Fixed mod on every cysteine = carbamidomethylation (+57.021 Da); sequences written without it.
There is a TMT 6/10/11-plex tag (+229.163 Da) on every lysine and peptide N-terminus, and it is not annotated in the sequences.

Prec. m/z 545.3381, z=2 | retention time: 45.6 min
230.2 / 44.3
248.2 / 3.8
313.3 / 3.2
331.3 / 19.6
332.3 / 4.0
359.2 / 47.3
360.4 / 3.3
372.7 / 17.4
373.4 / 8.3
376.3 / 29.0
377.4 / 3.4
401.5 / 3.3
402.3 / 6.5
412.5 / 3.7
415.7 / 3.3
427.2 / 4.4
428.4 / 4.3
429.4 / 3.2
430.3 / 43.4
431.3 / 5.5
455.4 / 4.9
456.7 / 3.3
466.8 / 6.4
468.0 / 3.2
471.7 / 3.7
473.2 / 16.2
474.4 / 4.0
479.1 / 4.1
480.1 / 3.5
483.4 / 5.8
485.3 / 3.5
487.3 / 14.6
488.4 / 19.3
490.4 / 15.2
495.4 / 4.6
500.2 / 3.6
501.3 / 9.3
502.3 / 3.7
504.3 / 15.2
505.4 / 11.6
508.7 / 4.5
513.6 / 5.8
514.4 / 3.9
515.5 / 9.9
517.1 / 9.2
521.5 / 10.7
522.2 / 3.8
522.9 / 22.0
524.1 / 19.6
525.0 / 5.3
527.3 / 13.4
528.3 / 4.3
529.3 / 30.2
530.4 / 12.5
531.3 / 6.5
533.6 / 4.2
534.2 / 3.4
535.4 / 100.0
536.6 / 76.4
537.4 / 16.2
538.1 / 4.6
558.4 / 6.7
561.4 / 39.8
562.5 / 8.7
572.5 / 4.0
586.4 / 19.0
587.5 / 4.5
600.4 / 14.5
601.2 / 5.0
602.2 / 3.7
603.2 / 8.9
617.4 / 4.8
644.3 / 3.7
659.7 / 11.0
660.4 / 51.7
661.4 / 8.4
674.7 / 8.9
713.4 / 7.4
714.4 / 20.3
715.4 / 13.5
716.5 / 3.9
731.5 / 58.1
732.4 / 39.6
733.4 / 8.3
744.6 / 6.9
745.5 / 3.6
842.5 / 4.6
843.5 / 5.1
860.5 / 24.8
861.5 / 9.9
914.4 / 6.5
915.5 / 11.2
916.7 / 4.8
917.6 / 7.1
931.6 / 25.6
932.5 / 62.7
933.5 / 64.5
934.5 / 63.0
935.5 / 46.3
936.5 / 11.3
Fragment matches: 529.3 y5, 660.4 y6 +M, 561.4 b3 +TVM, 915.5 b7, 402.3 a2, 331.3 y3 or b1, 430.3 y4 or b2, 530.4 y5 M+1, 562.5 b3 M+1, 661.4 y6 M+1
Hits:
* TVMVVVGR (prob. 0.55)

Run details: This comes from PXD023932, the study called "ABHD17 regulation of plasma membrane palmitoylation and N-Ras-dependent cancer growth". Sample: Homo sapiens. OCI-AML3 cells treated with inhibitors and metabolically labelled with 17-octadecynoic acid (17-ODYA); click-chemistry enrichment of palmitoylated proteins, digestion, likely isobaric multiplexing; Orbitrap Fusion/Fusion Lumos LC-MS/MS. The digestion used trypsin. Which fragmentation method? CID. Low-resolution MS/MS; allow 0.5 m/z on fragment masses.